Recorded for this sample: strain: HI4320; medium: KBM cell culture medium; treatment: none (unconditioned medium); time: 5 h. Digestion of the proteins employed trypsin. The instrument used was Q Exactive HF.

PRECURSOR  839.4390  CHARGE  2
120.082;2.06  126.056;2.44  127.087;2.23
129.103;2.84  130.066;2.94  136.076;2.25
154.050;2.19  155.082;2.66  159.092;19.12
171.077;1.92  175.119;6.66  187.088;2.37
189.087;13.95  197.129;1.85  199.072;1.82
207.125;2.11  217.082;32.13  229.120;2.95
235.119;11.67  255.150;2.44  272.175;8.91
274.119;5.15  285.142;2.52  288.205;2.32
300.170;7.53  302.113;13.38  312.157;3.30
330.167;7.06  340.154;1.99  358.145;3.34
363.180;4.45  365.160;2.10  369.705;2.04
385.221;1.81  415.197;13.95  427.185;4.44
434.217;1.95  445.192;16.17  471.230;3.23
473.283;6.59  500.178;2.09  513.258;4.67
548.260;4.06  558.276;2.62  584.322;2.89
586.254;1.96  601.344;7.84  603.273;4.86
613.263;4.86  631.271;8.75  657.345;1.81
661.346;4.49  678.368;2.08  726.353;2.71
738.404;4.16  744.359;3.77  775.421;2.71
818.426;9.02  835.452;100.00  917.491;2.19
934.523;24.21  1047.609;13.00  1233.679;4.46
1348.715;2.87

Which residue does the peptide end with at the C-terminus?
Arginine, i.e. R.

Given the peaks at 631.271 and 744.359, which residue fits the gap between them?
Difference 113.088, in line with leucine or isoleucine (L/I) (residue mass 113.084).

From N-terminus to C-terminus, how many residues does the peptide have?
A total of 14 residues.

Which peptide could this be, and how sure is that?
#1 SELDWLVPHQANLR (confidence 99%)

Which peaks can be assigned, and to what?
y_1 at 175.119 | y_2 at 288.205 | y_4 at 473.283 | y_5 at 601.344 | y_6 at 738.404 | y_7 at 835.452 | y_8 at 934.523 | y_9 at 1047.609 | y_10 at 1233.679 | y_11 at 1348.715 | b_2 at 217.082 | b_3 at 330.167 | b_4 at 445.192 | b_5 at 631.271 | b_6 at 744.359 | y_3-NH3 at 385.221 | y_5-NH3 at 584.322 | y_7-NH3 at 818.426 | y_8-NH3 at 917.491 | b_2-H2O at 199.072 | b_3-H2O at 312.157 | b_4-H2O at 427.185 | b_5-H2O at 613.263 | b_6-H2O at 726.353 | a_2 at 189.087 | internal VP at 197.129 | internal PH-CO at 207.125 | internal LD at 229.120 | internal PH at 235.119 | internal WL-CO at 272.175 | internal DW-CO at 274.119 | internal WL at 300.170 | internal DW at 302.113 | internal PHQ at 363.180 | internal LDW at 415.197 | internal PHQA at 434.217 | internal PHQAN at 548.260 | internal PHQANL at 661.346 | imm(W) at 159.092

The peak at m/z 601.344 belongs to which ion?
Identity of m/z 601.344: y_5 - the last 5 residues (QANLR), charge 1+.

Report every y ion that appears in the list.
y1, y2, y4, y5, y6, y7, y8, y9, y10 and y11.

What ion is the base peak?
The peak at m/z 835.452 belongs to y_7, i.e. the last 7 residues (PHQANLR), charge 1+.

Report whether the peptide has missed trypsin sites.
No site was missed.